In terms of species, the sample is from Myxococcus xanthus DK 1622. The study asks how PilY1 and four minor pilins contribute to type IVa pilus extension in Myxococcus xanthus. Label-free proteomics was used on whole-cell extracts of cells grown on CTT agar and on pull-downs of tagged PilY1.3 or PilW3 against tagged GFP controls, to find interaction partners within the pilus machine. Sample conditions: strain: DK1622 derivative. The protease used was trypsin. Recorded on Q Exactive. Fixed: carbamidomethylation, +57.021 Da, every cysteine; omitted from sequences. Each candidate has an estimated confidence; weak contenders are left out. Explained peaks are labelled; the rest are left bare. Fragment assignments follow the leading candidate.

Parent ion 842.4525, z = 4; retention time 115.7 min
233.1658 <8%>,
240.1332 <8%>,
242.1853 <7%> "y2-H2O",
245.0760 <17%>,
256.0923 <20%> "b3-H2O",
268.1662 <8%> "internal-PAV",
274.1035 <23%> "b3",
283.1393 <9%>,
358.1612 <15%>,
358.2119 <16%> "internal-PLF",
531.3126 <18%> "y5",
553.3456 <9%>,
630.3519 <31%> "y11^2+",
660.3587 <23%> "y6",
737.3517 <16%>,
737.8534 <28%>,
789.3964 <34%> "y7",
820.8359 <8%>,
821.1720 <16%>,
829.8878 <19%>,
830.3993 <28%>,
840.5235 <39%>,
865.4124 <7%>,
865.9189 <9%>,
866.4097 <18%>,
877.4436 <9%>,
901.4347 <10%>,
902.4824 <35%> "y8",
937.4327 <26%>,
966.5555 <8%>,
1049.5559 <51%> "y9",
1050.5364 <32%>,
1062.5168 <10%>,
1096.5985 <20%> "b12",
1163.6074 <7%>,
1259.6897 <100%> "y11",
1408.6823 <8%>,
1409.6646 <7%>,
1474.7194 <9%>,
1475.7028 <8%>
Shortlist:
* GDTVSGALKPAVLETGYSVYVPLFIEEGDVLK (strong)
Modifications: none; Precursor error: +4.8 ppm; Intensity explained: 50%; Backbone bonds with an ion: 8 of 31; Precursor neutral mass: 3365.781 Da